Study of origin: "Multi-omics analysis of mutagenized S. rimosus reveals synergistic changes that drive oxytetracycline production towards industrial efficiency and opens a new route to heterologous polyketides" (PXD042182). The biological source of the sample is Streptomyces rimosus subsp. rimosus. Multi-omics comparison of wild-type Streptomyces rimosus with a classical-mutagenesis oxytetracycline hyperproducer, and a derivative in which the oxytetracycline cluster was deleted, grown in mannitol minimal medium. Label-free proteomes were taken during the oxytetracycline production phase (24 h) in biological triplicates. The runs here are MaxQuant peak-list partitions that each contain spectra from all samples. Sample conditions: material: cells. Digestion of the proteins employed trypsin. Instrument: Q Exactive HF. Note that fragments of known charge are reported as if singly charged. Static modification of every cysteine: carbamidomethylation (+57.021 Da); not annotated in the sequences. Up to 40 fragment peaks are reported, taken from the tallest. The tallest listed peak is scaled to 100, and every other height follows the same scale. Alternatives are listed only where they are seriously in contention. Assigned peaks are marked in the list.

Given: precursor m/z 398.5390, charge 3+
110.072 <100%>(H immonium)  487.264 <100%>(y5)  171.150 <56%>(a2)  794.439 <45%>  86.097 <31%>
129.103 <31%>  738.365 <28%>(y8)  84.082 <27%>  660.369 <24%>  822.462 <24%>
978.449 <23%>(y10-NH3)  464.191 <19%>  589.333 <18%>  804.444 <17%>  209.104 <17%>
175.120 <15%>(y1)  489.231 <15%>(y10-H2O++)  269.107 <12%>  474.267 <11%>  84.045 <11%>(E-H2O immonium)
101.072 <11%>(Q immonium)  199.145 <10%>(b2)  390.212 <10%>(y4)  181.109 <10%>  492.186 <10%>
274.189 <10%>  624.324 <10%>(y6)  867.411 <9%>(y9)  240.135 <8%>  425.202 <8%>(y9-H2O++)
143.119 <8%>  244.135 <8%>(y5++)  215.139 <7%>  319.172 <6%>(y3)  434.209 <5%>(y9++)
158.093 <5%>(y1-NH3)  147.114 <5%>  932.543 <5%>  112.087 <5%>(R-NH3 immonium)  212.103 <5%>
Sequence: VVQEGGHPASGR
Probability correct: 99%
PTMs: none; Elemental formula: C49H80N18O17; Calculated mass: 1192.5949 Da; Share of listed intensity explained: 56%; From protein: DNA-directed RNA polymerase subunit beta' (rpoC, A0ABY3Z3N9); Protein positions: 1176-1187; Species: Streptomyces rimosus; Observed mass: 1192.595 Da